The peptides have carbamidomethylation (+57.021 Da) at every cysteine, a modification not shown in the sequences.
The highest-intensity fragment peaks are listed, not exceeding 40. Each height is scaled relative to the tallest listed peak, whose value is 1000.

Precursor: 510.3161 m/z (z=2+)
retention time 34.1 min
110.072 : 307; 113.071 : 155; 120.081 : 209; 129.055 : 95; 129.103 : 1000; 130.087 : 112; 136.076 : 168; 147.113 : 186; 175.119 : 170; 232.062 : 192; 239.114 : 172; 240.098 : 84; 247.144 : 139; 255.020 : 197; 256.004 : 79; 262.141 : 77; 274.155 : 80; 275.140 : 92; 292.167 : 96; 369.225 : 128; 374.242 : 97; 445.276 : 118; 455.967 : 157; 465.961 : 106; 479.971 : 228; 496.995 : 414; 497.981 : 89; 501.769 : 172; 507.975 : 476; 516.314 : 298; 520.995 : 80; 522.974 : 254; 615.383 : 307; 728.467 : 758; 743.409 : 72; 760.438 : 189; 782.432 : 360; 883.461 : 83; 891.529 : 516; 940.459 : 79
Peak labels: y1-18 at 129.103; y1-17 at 130.087; Imm-Y at 136.076; y1 at 147.113; b2-18 at 274.155; b2-17 at 275.140; b2 at 292.167; y3 at 374.242; y4 at 445.276; y5 at 516.314; y6 at 615.383; y7 at 728.467; b7-17 at 743.409; b7 at 760.438; y8 at 891.529
ID: KYLVAANLK
Posterior probability: 0.99
Mods: none
Formula: C48H82N12O12
Calculated monoisotopic mass: 1018.6175 Da
Mass error: +0.1 ppm
Share of listed intensity explained: 48%
Protein match: DNA topoisomerase 2-binding protein 1 (TOPBP1, Q92547)
Position in protein: 155-163
Measured neutral mass: 1018.618 Da
Stretches of unproven order: none

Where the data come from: Sample species: Homo sapiens. Digestion was done with trypsin. Fragmentation type: HCD.